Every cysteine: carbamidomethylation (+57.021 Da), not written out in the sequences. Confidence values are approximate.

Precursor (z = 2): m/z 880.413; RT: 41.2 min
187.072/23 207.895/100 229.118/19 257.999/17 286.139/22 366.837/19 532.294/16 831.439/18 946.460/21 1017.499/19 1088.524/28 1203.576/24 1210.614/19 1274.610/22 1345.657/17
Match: GEVEAADAADGLELM[+15.9949]RP
How sure: confident
Modified residues: oxidation on M15 | Calculated mass: 1758.8094 Da | Backbone bonds with an ion: 10 of 16 | Protein match: phosphoserine phosphatase (RAM_39705, A0A9R0UD34) | Protein positions: 393-409 | Order not shown by the fragments: G1-E2, G11-E13, L14-P17
Peak labels: b2 at 187.07; int EV at 229.12; b3 at 286.14; y4 at 532.29; y7 at 831.44; y8 at 946.46; y9 at 1017.50; y10 at 1088.52; y11 at 1203.58; y12-CH4SO at 1210.61; y12 at 1274.61; y13 at 1345.66

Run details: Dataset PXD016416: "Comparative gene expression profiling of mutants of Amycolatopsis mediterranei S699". Sample origin: Amycolatopsis mediterranei S699. Sample conditions: material: cells. The protease used was trypsin. The spectra were recorded on Q Exactive.